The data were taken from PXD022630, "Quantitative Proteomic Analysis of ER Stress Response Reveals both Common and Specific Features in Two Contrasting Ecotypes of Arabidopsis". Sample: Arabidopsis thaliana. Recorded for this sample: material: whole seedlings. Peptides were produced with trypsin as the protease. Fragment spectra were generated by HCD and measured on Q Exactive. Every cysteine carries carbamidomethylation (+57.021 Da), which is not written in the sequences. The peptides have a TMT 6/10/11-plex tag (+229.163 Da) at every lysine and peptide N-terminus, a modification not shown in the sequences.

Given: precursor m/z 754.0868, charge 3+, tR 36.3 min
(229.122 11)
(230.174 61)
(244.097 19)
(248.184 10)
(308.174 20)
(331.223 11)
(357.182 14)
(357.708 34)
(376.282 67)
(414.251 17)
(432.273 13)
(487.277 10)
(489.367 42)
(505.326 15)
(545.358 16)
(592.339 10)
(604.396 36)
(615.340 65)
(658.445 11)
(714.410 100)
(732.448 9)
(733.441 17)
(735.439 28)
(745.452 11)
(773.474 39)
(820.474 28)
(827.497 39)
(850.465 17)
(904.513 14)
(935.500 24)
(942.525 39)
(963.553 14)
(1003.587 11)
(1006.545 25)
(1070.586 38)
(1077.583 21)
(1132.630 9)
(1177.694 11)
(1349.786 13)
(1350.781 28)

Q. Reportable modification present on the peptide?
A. No, none to report.

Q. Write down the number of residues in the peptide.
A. Number of residues: 16.

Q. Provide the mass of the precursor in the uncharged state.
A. 2259.239 Da, the result of (m/z minus 1.00728) times 3.

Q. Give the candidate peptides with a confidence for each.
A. EQQVIDQLAADSEDLK
Assignment confidence: 0.99

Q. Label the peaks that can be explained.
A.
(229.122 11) int. ID
(230.174 61) tag ion
(244.097 19) int. DQ
(248.184 10) ?
(308.174 20) ?
(331.223 11) a1
(357.182 14) int. IDQ
(357.708 34) ?
(376.282 67) y1
(414.251 17) ?
(432.273 13) ?
(487.277 10) b2
(489.367 42) y2
(505.326 15) ?
(545.358 16) ?
(592.339 10) ?
(604.396 36) y3
(615.340 65) b3
(658.445 11) ?
(714.410 100) b4
(732.448 9) ?
(733.441 17) y4
(735.439 28) ?
(745.452 11) ?
(773.474 39) ?
(820.474 28) y5
(827.497 39) b5
(850.465 17) ?
(904.513 14) ?
(935.500 24) y6
(942.525 39) b6
(963.553 14) ?
(1003.587 11) ?
(1006.545 25) y7
(1070.586 38) b7
(1077.583 21) y8
(1132.630 9) ?
(1177.694 11) ?
(1349.786 13) ?
(1350.781 28) ?

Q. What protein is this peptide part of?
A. Protein REDUCED CHLOROPLAST COVERAGE 1 (REC1, F4HS99), residues 1527 to 1542; the same sequence is also encoded elsewhere (other genes: 4).